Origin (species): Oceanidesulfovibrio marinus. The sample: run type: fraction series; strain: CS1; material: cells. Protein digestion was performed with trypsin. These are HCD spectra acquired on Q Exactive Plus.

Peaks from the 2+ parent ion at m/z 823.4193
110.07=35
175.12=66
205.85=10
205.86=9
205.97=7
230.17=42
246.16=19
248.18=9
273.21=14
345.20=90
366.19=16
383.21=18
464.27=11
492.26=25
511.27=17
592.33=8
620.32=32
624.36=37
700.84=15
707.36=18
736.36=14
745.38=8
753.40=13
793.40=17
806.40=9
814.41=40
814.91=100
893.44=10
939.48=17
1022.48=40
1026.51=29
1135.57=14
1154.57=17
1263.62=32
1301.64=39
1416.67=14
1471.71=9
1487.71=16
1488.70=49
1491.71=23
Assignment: (+229.16)-DFQSWELQHAR
Reliability: 0.99
PTMs: a TMT 6/10/11-plex tag on the N-terminus | Backbone bonds with an ion: 10 of 10 | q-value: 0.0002 | From protein: Universal stress protein (DQK91_15740, A0A6P1ZDY6) | Position in protein: 61-71 | Taxon: Oceanidesulfovibrio marinus | Order not fixed by the main ion series: none
Assignments:
110.07=35 (imm H)
175.12=66 (y1)
205.85=10 (?)
205.86=9 (?)
205.97=7 (?)
230.17=42 (whole tag)
246.16=19 (y2)
248.18=9 (?)
273.21=14 (?)
345.20=90 (b1)
366.19=16 (y3-NH3)
383.21=18 (y3)
464.27=11 (a2)
492.26=25 (b2)
511.27=17 (y4)
592.33=8 (a3)
620.32=32 (b3)
624.36=37 (y5)
700.84=15 (b9 2+)
707.36=18 (b4)
736.36=14 (b10 2+)
745.38=8 (?)
753.40=13 (y6)
793.40=17 (?)
806.40=9 (?)
814.41=40 (parent-H2O 2+)
814.91=100 (parent-NH3 2+)
893.44=10 (b5)
939.48=17 (y7)
1022.48=40 (b6)
1026.51=29 (y8)
1135.57=14 (b7)
1154.57=17 (y9)
1263.62=32 (b8)
1301.64=39 (y10)
1416.67=14 (?)
1471.71=9 (b10)
1487.71=16 (?)
1488.70=49 (?)
1491.71=23 (?)